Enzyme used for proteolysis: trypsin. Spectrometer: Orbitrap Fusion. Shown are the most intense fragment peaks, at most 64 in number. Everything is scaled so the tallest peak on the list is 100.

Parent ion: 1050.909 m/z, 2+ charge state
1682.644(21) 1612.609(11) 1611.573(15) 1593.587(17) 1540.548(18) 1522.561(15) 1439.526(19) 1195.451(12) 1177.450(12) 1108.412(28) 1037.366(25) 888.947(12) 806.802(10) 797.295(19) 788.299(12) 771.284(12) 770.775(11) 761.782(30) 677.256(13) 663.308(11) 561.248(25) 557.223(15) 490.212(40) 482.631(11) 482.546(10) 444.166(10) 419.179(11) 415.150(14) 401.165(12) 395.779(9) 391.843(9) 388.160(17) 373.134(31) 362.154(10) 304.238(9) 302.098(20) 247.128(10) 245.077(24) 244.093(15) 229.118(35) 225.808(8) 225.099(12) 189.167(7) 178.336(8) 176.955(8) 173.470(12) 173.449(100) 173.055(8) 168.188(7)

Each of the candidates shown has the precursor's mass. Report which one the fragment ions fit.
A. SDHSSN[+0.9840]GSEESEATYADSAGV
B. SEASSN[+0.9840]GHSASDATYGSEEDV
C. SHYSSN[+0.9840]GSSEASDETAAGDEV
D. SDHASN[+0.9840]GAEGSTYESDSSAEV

C, sequence SHYSSN[+0.9840]GSSEASDETAAGDEV. Matched b and y fragment ions: 0 for A, 2 for B, 16 for C and 1 for D.

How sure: very likely
Peak assignments: 490.21 -> y5 | 229.12 -> y2-H2O | 373.13 -> int AGDE | 761.78 -> b15-H2O++ | 1108.41 -> b11 | 561.25 -> y6 | 1037.37 -> b10 | 245.08 -> int DE | 1682.64 -> b17 | 302.10 -> int GDE | 797.30 -> b16-H2O++ | 1439.53 -> b14 | 1540.55 -> b15 | 1593.59 -> b16-H2O | 388.16 -> b3 | 1522.56 -> b15-H2O | 1611.57 -> b16 | 244.09 -> int AGD | 677.26 -> b6 | 1195.45 -> b12 | 225.10 -> b2 | 1177.45 -> b12-H2O | 401.17 -> y4-H2O | 770.78 -> b15++ | 419.18 -> y4 | 362.15 -> y3 | 247.13 -> y2 | 173.06 -> int N[+0.9840]G